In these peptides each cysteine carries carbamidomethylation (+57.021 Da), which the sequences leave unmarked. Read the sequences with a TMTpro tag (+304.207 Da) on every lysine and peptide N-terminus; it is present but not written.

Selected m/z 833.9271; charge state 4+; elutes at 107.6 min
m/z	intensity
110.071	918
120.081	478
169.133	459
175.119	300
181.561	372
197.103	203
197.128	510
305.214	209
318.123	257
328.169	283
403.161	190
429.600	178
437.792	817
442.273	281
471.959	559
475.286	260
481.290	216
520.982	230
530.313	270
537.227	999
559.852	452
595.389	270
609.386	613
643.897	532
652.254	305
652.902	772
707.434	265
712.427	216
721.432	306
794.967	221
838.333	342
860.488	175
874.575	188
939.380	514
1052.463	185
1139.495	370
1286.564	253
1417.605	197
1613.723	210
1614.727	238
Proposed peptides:
1. HKPFVSHFMPVMFSLTWDMACR 0.99
PTMs: only the fixed ones | Elemental formula: C141[13C]14H232N34[15N]4O35S4 | Calculated mass: 3331.6776 Da | Precursor error: +0.5 ppm | Share of listed intensity explained: 84% | Bond coverage: 17 of 21 | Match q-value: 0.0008 | Protein: Elongation factor Tu, mitochondrial (TUFM, P49411) | Neutral mass: 3331.679 Da
Peak assignments:
  175.119 y1 +R
  537.227 y4 +MAC
  652.254 y5 +D
  838.333 y6 +W
  939.380 y7 +T
  1052.463 y8 +L
  1139.495 y9 +S
  1286.564 y10 +F
  1417.605 y11 +M
  1613.723 y13 +PV
  442.273 b1 +H
  874.575 b2 +K
  437.792 b2(2+)
  559.852 b4(2+) +PF
  609.386 b5(2+) +V
  652.902 b6(2+) +S
  721.432 b7(2+) +H
  481.290 b7(3+)
  794.967 b8(2+) +F
  530.313 b8(3+)
  860.488 b9(2+) +M
  318.123 y2-17
  643.897 b6-18(2+)
  712.427 b7-18(2+)
  169.133 int. PV-28
  197.128 int. PV
  328.169 int. MPV
  403.161 int. TWD
  110.071 immonium H
  120.081 immonium F
  305.214 whole tag
  1614.727 y13 isotope

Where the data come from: The material is from Homo sapiens. Sample details: strain: HEK293T; material: cell lysate; extract: DBIA-labelled cysteine peptides, streptavidin enrichment. Digestion enzyme: trypsin. Instrument = Orbitrap Eclipse; fragmentation = HCD.